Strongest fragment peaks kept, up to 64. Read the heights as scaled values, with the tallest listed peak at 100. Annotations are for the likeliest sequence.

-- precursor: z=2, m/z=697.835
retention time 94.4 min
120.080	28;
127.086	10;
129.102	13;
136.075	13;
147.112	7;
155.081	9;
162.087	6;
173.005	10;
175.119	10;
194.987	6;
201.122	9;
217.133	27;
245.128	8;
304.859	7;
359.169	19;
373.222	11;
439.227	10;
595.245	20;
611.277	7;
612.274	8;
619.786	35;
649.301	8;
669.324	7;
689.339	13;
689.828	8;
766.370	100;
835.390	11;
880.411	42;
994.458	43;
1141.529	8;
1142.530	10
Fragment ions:
y1 +R 175.119
y3 +TY 439.227
y5 +TE 669.324
y6 +P 766.370
y7 +N 880.411
y8 +N 994.458
y9 +F 1141.529
y10++ +P 619.786
y10-NH3++ 611.277
b6-NH3 612.274
a2 129.102
prec-NH3++ 689.339
internal GP-CO 127.086
internal GP 155.081
internal PF-CO 217.133
internal PF 245.128
internal PFN 359.169
immonium F 120.080
immonium Y 136.075
y9 isotope 1142.530
Interpretation: VGPFNNPTETYR
Confidence in the match: 99%
Mods: none
Theoretical neutral mass: 1393.6626 Da
Bond coverage: 8 of 11
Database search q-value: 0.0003
Measured neutral mass: 1393.655 Da
Order not fixed by the main ion series: V1-G2, T8-E9, T10-Y11

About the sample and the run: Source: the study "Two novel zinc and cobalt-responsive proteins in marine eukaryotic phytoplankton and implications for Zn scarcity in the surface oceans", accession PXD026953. Conditions of this sample: organism: Thalassiosira pseudonana; strain: CCMP1335; material: whole cells; treatment: zinc added (no cobalt); time: log phase; medium: EDTA-buffered trace metal seawater medium. enzyme=trypsin. Acquired on Q Exactive.